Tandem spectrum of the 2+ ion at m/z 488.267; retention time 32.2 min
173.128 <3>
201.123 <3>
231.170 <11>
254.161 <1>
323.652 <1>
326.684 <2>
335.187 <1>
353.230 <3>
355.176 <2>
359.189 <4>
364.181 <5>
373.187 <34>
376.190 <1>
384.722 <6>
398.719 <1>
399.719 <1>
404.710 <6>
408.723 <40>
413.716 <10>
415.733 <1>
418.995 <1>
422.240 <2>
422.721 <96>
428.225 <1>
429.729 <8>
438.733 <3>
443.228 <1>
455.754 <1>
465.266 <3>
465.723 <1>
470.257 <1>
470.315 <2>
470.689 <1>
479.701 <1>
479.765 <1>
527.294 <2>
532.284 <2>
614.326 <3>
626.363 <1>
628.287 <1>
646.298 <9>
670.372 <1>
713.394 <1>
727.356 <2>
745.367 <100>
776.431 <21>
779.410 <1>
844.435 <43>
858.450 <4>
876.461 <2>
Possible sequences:
  VPRSSSMVL (99%)
Modifications: none
Molecular formula: C41H74N12O13S
Monoisotopic mass: 974.5219 Da
Intensity explained: 74%
Backbone bonds with an ion: 7 of 8
From protein: E3 ubiquitin-protein ligase MARCHF7 (MARCHF7, Q9H992)
Protein positions: 124-132
Species: Homo sapiens
Residues whose order the peaks leave open: none
Ions assigned: y_2 at 231.170, y_7 at 779.410, y_8 at 876.461, y_8++ at 438.733, b_3 at 353.230, b_5 at 527.294, b_6 at 614.326, b_7 at 745.367, b_7++ at 373.187, b_8 at 844.435, b_8++ at 422.721, y_8-H2O at 858.450, y_8-H2O++ at 429.729, b_7-H2O at 727.356, b_7-H2O++ at 364.181, b_8-H2O++ at 413.716, int PR at 254.161, int PRSS at 428.225, int PRSSSM at 646.298

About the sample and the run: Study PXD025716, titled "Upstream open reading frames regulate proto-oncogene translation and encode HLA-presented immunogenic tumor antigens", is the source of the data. The sample analysed here came from Homo sapiens. Sample details: material: CD34-enriched hematopoietic progenitor cells from mobilized blood; clinical group: benign (no hematological malignancy); extract: HLA class I peptides (W6/32 immunoaffinity); method: nano-LC-MS/MS, Orbitrap Fusion Lumos, CID, positive. The experiment did not involve protease digestion of the sample. How were the ions fragmented? By CID.